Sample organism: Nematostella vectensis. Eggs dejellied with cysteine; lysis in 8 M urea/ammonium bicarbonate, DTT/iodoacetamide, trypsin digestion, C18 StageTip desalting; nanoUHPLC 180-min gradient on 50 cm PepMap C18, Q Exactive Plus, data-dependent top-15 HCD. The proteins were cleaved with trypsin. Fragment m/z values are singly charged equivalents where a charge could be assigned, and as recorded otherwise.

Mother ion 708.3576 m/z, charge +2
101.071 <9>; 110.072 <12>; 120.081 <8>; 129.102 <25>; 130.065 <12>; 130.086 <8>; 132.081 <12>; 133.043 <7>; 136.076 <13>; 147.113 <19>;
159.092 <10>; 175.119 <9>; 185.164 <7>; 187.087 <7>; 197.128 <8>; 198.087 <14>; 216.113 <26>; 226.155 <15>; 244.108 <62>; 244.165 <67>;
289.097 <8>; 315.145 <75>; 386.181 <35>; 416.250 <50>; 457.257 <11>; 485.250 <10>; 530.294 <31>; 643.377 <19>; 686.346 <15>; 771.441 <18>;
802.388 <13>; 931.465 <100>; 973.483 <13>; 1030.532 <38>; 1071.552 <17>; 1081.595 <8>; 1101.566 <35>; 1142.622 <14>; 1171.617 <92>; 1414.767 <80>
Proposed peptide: GWAAVC(cam)QINPTAK
Posterior probability: 99%
Mods: carbamidomethylation on C6
Molecular formula: C62H98N18O18S
Precursor mass error: -1.5 ppm
Protein: Phosphoribosylformylglycinamidine synthase (NEMVEDRAFT_v1g79992, A7RFF5)
Protein positions: 1152-1164
Precursor neutral mass: 1414.701 Da
Peak annotations: 931.465 (y8), 315.145 (b3), 244.108 (b2), 416.250 (y4), 1030.532 (y9), 386.181 (b4), 1101.566 (y10), 530.294 (y5), 216.113 (a2), 129.102 (y1-H2O), 643.377 (y6), 147.113 (y1), 771.441 (y7), 457.257 (a5), 159.092 (immonium W), 485.250 (b5), 101.071 (immonium Q), 289.097 (int C(cam)Q), 130.086 (y1-NH3), 133.043 (immonium C(cam))